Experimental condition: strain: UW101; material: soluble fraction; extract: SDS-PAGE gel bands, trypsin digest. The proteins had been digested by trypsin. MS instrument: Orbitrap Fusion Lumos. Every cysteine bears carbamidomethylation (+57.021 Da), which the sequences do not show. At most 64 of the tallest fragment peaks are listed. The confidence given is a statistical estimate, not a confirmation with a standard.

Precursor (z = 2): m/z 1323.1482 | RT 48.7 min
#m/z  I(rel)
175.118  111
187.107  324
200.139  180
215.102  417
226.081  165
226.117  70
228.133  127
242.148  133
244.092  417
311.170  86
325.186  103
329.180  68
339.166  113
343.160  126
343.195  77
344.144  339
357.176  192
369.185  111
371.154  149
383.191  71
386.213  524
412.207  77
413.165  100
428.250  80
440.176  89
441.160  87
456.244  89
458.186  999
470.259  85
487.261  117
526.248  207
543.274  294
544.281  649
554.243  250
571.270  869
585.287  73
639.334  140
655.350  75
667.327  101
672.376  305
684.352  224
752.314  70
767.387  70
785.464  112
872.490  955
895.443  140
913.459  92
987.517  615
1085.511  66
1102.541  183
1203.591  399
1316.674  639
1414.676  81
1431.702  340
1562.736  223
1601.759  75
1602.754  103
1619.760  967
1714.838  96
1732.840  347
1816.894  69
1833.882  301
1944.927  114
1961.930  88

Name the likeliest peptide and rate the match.
DVENILQTLGMDLTDDSIKGTPNR (prob. 0.99)

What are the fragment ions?
  175.118 y1 +R
  386.213 y3 +PN
  487.261 y4 +T
  544.281 y5 +G
  672.376 y6 +K
  785.464 y7 +I
  872.490 y8 +S
  987.517 y9 +D
  1102.541 y10 +D
  1203.591 y11 +T
  1316.674 y12 +L
  1431.702 y13 +D
  1562.736 y14 +M
  1619.760 y15 +G
  1732.840 y16 +L
  1833.882 y17 +T
  215.102 b2 +DV
  344.144 b3 +E
  458.186 b4 +N
  571.270 b5 +I
  684.352 b6 +L
  913.459 b8 +QT
  369.185 y3-17
  655.350 y6-17
  1085.511 y10-17
  1414.676 y13-17
  1601.759 y15-18
  1714.838 y16-18
  1944.927 y18-17
  440.176 b4-18
  441.160 b4-17
  554.243 b5-17
  667.327 b6-17
  895.443 b8-18
  187.107 a2
  543.274 a5
  200.139 internal NI-28
  226.081 internal EN-18
  228.133 internal NI
  242.148 internal LQ
  244.092 internal EN
  325.186 internal LQT-18
  339.166 internal ENI-18
  343.160 internal VEN
  343.195 internal LQT
  357.176 internal ENI
  456.244 internal VENI
  470.259 internal ENIL
  1602.754 y15-18 13C

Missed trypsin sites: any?
Cleavage was missed after K19, for a total of 1.

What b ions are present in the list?
b2, b3, b4, b5, b6 and b8.

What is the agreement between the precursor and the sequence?
Compared with the calculated m/z (1323.1580), the error amounts to -7.4 ppm.

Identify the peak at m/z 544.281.
Assignment for m/z 544.281: y5, i.e. the last 5 residues (GTPNR), charge 1+.